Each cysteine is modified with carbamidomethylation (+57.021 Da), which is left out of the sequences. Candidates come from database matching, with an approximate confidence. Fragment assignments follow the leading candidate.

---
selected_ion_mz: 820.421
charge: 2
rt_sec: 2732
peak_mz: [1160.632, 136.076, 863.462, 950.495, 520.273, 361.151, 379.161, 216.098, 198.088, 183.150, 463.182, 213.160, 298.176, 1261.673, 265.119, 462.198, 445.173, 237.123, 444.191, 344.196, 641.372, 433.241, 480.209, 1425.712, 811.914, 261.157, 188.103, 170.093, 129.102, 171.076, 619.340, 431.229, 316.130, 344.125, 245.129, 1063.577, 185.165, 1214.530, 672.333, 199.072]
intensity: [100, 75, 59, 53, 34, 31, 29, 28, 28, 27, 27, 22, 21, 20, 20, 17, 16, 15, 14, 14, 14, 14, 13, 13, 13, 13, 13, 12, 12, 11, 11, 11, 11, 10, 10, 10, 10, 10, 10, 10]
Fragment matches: 129.10 [y1-H2O]; 136.08 [immonium Y]; 188.10 [a2]; 198.09 [b2-H2O]; 199.07 [b2-NH3]; 216.10 [b2]; 237.12 [int YT-CO]; 245.13 [int PF]; 261.16 [y2]; 265.12 [int YT]; 298.18 [int PIS]; 344.20 [int PFV]; 361.15 [b3-H2O]; 379.16 [b3]; 431.23 [int SPFV]; 433.24 [y4]; 462.20 [b4-H2O]; 463.18 [b4-NH3]; 480.21 [b4]; 520.27 [y5]; 619.34 [y6]; 672.33 [b6-H2O]; 811.91 [precursor-NH3++]; 863.46 [y8]; 950.50 [y9]; 1063.58 [y10]; 1160.63 [y11]; 1261.67 [y12]
Putative peptide: QSYTPISPFVSTANK (99%)
Modified residues: none
Calculated mass: 1638.8253 Da
Intensity explained: 81%
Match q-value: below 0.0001
Precursor neutral mass: 1638.827 Da

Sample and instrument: Cleavage enzyme: trypsin. Precursors were fragmented using HCD.